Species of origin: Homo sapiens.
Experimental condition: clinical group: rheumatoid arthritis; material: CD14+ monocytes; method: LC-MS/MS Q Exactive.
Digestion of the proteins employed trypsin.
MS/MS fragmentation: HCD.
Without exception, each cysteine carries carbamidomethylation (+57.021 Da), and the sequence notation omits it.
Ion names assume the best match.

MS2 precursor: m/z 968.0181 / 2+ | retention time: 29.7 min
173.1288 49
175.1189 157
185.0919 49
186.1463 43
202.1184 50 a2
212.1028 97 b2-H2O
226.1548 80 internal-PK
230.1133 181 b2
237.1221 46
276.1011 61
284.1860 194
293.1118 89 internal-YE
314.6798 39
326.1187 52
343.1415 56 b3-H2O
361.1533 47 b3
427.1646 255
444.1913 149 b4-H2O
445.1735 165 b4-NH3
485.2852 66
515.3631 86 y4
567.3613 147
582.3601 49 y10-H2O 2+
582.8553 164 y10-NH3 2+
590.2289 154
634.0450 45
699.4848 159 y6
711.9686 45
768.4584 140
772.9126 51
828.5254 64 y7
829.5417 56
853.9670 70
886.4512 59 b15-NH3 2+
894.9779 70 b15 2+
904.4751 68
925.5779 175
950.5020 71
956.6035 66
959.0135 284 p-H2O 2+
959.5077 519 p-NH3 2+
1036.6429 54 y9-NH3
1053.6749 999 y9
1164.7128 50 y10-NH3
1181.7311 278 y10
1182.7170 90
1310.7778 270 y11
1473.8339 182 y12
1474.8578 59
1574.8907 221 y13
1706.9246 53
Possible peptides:
1) QTMTYEQPKEAIVIRK [99%]
Calculated monoisotopic mass: 1934.0295 Da
Precursor error: -4.1 ppm
Organism: Homo sapiens
Observed mass: 1934.022 Da